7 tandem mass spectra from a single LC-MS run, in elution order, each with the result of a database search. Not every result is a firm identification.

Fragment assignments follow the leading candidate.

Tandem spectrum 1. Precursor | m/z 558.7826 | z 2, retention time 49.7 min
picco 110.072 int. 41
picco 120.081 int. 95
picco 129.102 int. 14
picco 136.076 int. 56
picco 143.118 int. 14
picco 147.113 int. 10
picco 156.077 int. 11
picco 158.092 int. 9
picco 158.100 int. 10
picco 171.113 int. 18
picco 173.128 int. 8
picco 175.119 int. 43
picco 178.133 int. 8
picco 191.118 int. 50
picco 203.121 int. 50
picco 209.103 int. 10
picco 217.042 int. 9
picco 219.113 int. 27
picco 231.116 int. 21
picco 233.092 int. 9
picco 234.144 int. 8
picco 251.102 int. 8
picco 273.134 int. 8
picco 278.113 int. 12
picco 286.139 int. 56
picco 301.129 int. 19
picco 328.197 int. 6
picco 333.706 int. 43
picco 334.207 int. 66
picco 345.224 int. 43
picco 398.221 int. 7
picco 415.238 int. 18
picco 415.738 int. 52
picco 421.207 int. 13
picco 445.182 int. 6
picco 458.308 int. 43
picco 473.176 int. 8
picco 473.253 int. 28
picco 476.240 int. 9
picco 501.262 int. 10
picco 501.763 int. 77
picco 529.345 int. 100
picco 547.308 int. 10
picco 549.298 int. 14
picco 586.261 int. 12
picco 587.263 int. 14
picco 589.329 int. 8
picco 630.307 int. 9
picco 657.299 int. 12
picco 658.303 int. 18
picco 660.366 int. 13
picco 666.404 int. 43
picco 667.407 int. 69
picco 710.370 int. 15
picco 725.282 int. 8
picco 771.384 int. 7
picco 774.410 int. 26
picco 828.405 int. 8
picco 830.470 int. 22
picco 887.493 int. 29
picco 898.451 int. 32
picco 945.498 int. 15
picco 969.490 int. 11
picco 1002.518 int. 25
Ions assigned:
* 147.113 = y1 +K
* 234.144 = y2 +S
* 547.308 = y5 +AEL
* 710.370 = y6 +Y
* 898.451 = y8 +ST
* 969.490 = y9 +A
* 219.113 = b2 +FA
* 129.102 = y1-H2O
* 476.240 = y9-H2O 2+
* 191.118 = a2
* 120.081 = immonium F
* 136.076 = immonium Y
Leading candidate: FASTYAELSK
Reliability: 85%
Lower-ranked matches: none found
Chemical formula: C51H77N11O17 | Monoisotopic mass: 1115.5499 Da | Cleavages seen: 6 of 9 | Source protein: 5-methyltetrahydropteroyltriglutamate--homocysteine S-methyltransferase (A0A0F7SQW7)

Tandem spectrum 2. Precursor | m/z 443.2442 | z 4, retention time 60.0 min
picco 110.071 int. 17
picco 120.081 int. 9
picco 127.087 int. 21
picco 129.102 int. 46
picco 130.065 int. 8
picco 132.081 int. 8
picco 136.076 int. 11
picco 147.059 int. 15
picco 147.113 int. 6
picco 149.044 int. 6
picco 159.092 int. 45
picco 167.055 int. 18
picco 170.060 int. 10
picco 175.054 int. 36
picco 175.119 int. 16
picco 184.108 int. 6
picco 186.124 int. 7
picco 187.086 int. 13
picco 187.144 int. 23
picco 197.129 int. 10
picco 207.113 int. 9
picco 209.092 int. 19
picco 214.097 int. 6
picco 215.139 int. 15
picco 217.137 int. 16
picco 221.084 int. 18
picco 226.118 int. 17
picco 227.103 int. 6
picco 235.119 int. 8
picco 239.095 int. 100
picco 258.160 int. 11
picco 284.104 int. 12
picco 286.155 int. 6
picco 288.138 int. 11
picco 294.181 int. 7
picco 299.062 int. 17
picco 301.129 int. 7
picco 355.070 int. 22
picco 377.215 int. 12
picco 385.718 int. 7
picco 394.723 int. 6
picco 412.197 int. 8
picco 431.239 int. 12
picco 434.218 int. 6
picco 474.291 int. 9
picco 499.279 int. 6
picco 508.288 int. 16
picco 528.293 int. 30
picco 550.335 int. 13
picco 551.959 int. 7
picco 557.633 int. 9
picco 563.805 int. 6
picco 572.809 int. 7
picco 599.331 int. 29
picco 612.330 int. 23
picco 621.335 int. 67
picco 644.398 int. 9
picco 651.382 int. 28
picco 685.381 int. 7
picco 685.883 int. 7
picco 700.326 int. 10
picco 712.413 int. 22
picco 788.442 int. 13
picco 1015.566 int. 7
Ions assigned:
* 175.119 = y1 +R
* 550.335 = y4 +YLV
* 651.382 = y5 +T
* 788.442 = y6 +H
* 394.723 = y6 2+
* 1015.566 = y9 +GGL
* 508.288 = y9 2+
* 572.809 = y10 2+ +E
* 621.335 = y11 2+ +P
* 685.381 = y12 2+ +K
* 286.155 = b2 +VW
* 528.293 = b4 +NK
* 385.718 = y6-H2O 2+
* 499.279 = y9-H2O 2+
* 563.805 = y10-H2O 2+
* 612.330 = y11-H2O 2+
* 258.160 = a2
* 110.071 = immonium H
* 136.076 = immonium Y
* 159.092 = immonium W
* 685.883 = y12 2+ isotope
Leading candidate: VWNKPEGGLHTYLVR isolated at M+1
Reliability: 99%
Lower-ranked matches: none found
Chemical formula: C82H125N23O21 | Monoisotopic mass: 1767.9420 Da | Cleavages seen: 9 of 14 | Source protein: Vacuolar protein 8 (A0A0F7STC1)

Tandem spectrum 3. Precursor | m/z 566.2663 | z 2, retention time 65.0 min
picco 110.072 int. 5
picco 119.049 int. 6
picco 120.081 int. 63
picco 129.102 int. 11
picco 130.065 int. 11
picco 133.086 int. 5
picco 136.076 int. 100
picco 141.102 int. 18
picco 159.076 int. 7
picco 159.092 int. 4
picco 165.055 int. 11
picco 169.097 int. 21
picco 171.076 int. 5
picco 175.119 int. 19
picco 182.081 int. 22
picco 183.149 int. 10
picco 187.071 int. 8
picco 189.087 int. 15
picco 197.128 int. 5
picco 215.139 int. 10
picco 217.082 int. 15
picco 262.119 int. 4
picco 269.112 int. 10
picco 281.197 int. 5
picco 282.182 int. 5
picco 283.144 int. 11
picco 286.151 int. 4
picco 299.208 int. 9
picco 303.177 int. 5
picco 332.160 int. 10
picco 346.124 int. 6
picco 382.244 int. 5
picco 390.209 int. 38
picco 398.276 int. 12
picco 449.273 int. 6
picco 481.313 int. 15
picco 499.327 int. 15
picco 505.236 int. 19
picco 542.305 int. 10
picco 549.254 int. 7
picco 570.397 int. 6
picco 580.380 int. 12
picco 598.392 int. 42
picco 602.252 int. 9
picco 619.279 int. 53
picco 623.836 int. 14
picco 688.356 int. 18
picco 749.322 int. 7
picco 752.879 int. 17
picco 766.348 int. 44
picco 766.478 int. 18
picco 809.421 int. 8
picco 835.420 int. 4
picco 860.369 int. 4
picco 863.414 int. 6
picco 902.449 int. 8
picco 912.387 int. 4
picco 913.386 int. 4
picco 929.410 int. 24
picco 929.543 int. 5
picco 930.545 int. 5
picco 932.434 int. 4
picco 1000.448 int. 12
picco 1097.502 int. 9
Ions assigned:
* 182.081 = y1 +Y
* 269.112 = y2 +S
* 860.369 = y8
* 159.076 = b2 +TG
* 863.414 = b9
* 932.434 = b10-H2O
* 835.420 = a9
* 110.072 = immonium H
* 136.076 = immonium Y
* 159.092 = immonium W
Leading candidate: TGLGPHGGWSY
Reliability: 60%
Lower-ranked matches: none found

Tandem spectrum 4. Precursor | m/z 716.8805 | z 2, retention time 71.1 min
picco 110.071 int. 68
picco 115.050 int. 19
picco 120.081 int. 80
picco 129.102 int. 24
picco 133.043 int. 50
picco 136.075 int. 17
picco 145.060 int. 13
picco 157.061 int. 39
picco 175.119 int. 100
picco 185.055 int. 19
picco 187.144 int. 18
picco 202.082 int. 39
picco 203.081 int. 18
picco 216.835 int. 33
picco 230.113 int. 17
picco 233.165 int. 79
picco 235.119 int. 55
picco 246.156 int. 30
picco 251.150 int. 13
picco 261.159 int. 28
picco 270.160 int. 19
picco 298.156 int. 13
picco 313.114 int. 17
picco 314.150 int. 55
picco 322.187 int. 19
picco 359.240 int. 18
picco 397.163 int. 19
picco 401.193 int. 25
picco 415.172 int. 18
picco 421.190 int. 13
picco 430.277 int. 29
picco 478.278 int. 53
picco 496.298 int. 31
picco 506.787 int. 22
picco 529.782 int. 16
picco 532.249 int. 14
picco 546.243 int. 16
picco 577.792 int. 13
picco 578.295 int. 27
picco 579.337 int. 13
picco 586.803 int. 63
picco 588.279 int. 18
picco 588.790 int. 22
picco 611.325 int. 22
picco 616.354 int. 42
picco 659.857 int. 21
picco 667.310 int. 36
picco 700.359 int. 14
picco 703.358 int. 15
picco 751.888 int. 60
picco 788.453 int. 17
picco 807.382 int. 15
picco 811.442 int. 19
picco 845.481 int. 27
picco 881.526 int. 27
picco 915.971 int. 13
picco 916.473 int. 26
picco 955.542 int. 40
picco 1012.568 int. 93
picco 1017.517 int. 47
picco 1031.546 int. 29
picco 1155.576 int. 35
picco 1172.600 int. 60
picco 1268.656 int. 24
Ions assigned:
* 175.119 = y1 +R
* 246.156 = y2 +A
* 359.240 = y3 +I
* 430.277 = y4 +A
* 616.354 = y5 +W
* 955.542 = y7 +PK(+114.04)
* 478.278 = y7 2+
* 1012.568 = y8 +G
* 506.787 = y8 2+
* 1172.600 = y9 +C(+57.02)
* 586.803 = y9 2+
* 261.159 = b2 +FL
* 421.190 = b3 +C(+57.02)
* 1155.576 = y9-NH3
* 578.295 = y9-NH3 2+
* 1268.656 = y10-NH3
* 233.165 = a2
* 120.081 = immonium F
* 133.043 = immonium C(cam)
Leading candidate: FLC(+57.02)GPK(+114.04)WAIAR
Reliability: 99%
Lower-ranked matches: none found
Chemical formula: C66H101N19O15S | Monoisotopic mass: 1431.7445 Da | Cleavages seen: 8 of 10

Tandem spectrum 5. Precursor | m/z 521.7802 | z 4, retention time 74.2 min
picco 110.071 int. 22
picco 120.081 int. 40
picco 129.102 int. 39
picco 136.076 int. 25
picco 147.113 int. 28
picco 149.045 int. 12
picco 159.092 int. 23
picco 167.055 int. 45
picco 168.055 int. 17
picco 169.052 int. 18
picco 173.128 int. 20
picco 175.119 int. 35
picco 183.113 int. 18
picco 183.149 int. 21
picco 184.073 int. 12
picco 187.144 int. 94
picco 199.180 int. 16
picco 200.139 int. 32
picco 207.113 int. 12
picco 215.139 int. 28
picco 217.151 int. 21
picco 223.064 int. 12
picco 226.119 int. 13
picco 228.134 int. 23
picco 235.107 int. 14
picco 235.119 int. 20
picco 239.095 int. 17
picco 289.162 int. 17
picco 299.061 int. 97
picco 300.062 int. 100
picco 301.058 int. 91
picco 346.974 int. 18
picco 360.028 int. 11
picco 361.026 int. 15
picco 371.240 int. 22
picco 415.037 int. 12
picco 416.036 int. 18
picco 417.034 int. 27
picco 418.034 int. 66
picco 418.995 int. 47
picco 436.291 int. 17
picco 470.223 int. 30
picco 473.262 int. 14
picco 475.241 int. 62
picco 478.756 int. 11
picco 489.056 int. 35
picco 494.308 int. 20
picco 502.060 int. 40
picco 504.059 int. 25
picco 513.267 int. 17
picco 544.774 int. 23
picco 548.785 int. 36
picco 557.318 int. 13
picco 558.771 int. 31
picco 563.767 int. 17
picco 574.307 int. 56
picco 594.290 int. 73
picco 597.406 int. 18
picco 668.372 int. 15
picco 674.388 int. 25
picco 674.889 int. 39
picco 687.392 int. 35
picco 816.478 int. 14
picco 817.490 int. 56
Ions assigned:
* 175.119 = y1 +R
* 289.162 = y2 +N
* 475.241 = y3 +W
* 574.307 = y4 +V
* 687.392 = y5 +L
* 478.756 = b9 2+
* 558.771 = b10 2+ +C(+57.02)
* 594.290 = b11 2+ +A
* 110.071 = immonium H
* 159.092 = immonium W
Leading candidate: LAVHVHNQGC(+57.02)APLLVWNR
Reliability: 90%
Lower-ranked matches: none found
Chemical formula: C93H146N30O23S | Monoisotopic mass: 2083.0898 Da | Cleavages seen: 8 of 17 | Source protein: Related to 2-hydroxy-3-oxopropionate reductase (A0A0F7SP91)

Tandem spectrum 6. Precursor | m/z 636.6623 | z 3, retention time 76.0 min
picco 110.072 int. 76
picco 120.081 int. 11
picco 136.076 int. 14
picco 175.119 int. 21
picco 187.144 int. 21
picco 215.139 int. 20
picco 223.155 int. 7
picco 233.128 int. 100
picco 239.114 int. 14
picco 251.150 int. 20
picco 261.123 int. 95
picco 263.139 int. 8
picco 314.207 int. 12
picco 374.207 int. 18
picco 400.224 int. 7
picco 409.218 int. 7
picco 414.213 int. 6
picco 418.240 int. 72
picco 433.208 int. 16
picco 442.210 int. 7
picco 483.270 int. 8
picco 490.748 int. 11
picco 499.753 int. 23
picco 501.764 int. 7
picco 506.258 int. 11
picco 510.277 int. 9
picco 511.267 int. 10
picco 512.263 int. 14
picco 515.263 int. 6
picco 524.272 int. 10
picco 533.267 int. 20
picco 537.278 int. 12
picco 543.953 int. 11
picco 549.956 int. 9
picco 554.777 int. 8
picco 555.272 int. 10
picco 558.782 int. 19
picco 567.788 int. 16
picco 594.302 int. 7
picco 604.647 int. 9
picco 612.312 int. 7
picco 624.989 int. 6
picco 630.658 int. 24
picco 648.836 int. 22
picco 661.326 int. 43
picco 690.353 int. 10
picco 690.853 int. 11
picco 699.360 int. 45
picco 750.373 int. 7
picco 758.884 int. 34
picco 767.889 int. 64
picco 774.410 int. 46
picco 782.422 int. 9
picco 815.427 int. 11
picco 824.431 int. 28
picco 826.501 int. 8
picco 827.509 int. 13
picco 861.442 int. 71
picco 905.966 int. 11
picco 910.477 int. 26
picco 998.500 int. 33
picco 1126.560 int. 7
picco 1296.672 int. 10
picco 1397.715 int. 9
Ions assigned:
* 175.119 = y1 +R
* 418.240 = y4 +SGV
* 533.267 = y5 +D
* 661.326 = y6 +Q
* 774.410 = y7 +L
* 861.442 = y8 +S
* 998.500 = y9 +H
* 499.753 = y9 2+
* 1126.560 = y10 +Q
* 1296.672 = y12 +GL
* 648.836 = y12 2+
* 1397.715 = y13 +T
* 699.360 = y13 2+
* 767.889 = y14 2+ +H
* 512.263 = y14 3+
* 824.431 = y15 2+ +L
* 549.956 = y15 3+
* 905.966 = y16 2+ +Y
* 261.123 = b2 +PY
* 374.207 = b3 +L
* 511.267 = b4 +H
* 612.312 = b5 +T
* 782.422 = b7 +GL
* 910.477 = b8 +Q
* 524.272 = b9 2+ +H
* 567.788 = b10 2+ +S
* 490.748 = y9-H2O 2+
* 554.777 = y10-H2O 2+
* 555.272 = y10-NH3 2+
* 690.353 = y13-H2O 2+
* 690.853 = y13-NH3 2+
* 758.884 = y14-H2O 2+
* 815.427 = y15-H2O 2+
* 594.302 = b5-H2O
* 558.782 = b10-H2O 2+
* 233.128 = a2
* 483.270 = a4
* 630.658 = prec-H2O 3+
* 223.155 = int LH-CO
* 239.114 = int HT
* 251.150 = int LH
* 409.218 = int LHTG
* 414.213 = int YLH
* 515.263 = int YLHT
* 110.072 = immonium H
* 136.076 = immonium Y
Leading candidate: PYLHTGLQHSLQDSGVR
Reliability: 99%
Lower-ranked matches: none found
Chemical formula: C83H130N26O26 | Monoisotopic mass: 1906.9650 Da | Cleavages seen: 13 of 16 | Source protein: Inosine-5'-monophosphate dehydrogenase (A0A0F7SXB9)

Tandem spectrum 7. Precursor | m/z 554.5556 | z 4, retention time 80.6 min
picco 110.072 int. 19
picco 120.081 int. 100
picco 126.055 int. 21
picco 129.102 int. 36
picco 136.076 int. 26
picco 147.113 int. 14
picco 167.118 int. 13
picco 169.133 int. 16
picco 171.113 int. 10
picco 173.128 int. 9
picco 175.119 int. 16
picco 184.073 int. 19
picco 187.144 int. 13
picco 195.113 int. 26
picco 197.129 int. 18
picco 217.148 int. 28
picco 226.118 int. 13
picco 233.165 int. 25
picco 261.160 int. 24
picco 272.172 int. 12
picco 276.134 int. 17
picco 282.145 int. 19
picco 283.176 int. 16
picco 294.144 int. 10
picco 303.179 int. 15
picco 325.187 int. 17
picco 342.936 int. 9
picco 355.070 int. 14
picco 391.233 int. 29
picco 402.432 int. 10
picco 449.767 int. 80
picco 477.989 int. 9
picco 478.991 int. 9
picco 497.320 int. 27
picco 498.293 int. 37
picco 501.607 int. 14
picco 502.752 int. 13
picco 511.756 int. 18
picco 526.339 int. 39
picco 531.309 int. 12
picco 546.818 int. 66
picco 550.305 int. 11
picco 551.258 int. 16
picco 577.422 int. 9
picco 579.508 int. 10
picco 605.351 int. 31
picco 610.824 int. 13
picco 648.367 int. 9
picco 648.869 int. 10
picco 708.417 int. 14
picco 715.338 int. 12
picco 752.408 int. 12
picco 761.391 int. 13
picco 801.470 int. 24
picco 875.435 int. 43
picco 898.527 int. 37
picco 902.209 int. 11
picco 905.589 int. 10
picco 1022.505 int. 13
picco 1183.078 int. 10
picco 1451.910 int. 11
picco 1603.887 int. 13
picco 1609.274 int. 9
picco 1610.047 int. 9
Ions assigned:
* 175.119 = y1 +R
* 272.172 = y2 +P
* 605.351 = y5 +PVH
* 303.179 = y5 2+
* 801.470 = y7 +PV
* 898.527 = y8 +P
* 449.767 = y8 2+
* 498.293 = y9 2+ +P
* 546.818 = y10 2+ +P
* 551.258 = b5
* 276.134 = b5 2+
* 761.391 = b7 +PL
* 875.435 = b8 +N
* 1022.505 = b9 +F
* 511.756 = b9 2+
* 502.752 = b9-H2O 2+
* 167.118 = int PP-CO
* 169.133 = int VP-CO
* 195.113 = int PP
* 197.129 = int VP
* 226.118 = int QP
* 282.145 = int PSP
* 325.187 = int PLN
* 391.233 = int VPPP
* 110.072 = immonium H
* 120.081 = immonium F
Leading candidate: HTQPSPLNFVPPPPVPVHPR isolated at M+2
Reliability: 99%
Lower-ranked matches: none found
Chemical formula: C104H157N29O25 | Monoisotopic mass: 2212.1905 Da | Cleavages seen: 11 of 19 | Source protein: mRNA 3'-end-processing protein (A0A0F7SEY0)

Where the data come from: Sample: Phaffia rhodozyma. Proteins were extracted from 12 h cultures in urea buffer, alkylated with iodoacetamide, digested with trypsin and desalted on C18. K-ε-GG peptides were enriched by antibody. Analysis used nanoLC C18 on a Q Exactive HF-X in positive mode, DDA top20 with HCD. The protein sample was treated with trypsin for digestion. Setup: Q Exactive HF-X, HCD.